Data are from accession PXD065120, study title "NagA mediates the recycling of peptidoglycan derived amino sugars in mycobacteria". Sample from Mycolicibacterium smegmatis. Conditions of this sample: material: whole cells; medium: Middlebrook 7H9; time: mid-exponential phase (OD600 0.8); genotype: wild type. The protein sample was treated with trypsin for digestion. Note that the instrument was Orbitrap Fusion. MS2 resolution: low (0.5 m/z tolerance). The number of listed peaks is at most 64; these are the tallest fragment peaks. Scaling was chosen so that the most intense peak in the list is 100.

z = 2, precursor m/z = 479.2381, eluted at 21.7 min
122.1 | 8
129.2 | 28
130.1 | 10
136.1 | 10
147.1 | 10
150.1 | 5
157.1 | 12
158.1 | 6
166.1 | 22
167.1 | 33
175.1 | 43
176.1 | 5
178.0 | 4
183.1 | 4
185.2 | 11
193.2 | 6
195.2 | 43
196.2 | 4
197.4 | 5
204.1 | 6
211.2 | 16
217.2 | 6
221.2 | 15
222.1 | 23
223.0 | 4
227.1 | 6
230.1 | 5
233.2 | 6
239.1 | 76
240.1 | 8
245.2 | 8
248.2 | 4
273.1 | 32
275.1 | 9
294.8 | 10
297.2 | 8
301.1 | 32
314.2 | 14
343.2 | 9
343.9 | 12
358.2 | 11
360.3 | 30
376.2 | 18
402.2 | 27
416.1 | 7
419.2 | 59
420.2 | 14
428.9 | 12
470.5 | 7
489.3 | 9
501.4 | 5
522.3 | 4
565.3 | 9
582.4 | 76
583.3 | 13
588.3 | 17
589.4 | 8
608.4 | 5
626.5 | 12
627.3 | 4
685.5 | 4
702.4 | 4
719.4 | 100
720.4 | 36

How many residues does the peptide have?
7 residues in total.

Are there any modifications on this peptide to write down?
None.

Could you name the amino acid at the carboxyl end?
Arginine, R.

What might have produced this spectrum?
1. THHYPFR | 0.99

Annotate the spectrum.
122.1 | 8 unassigned
129.2 | 28 unassigned
130.1 | 10 unassigned
136.1 | 10 imm. Y
147.1 | 10 unassigned
150.1 | 5 unassigned
157.1 | 12 y1-H2O
158.1 | 6 unassigned
166.1 | 22 unassigned
167.1 | 33 unassigned
175.1 | 43 y1
176.1 | 5 unassigned
178.0 | 4 unassigned
183.1 | 4 unassigned
185.2 | 11 unassigned
193.2 | 6 unassigned
195.2 | 43 unassigned
196.2 | 4 unassigned
197.4 | 5 unassigned
204.1 | 6 unassigned
211.2 | 16 a2
217.2 | 6 unassigned
221.2 | 15 b2-H2O
222.1 | 23 unassigned
223.0 | 4 unassigned
227.1 | 6 unassigned
230.1 | 5 unassigned
233.2 | 6 unassigned
239.1 | 76 b2
240.1 | 8 unassigned
245.2 | 8 unassigned
248.2 | 4 unassigned
273.1 | 32 unassigned
275.1 | 9 unassigned
294.8 | 10 unassigned
297.2 | 8 unassigned
301.1 | 32 unassigned
314.2 | 14 unassigned
343.2 | 9 unassigned
343.9 | 12 unassigned
358.2 | 11 b3-H2O
360.3 | 30 y5++
376.2 | 18 b3
402.2 | 27 y3-NH3
416.1 | 7 unassigned
419.2 | 59 y3
420.2 | 14 y3 iso1
428.9 | 12 y6++
470.5 | 7 unassigned
489.3 | 9 unassigned
501.4 | 5 unassigned
522.3 | 4 unassigned
565.3 | 9 y4-NH3
582.4 | 76 y4
583.3 | 13 y4 iso1
588.3 | 17 unassigned
589.4 | 8 unassigned
608.4 | 5 unassigned
626.5 | 12 unassigned
627.3 | 4 unassigned
685.5 | 4 unassigned
702.4 | 4 y5-NH3
719.4 | 100 y5
720.4 | 36 y5 iso1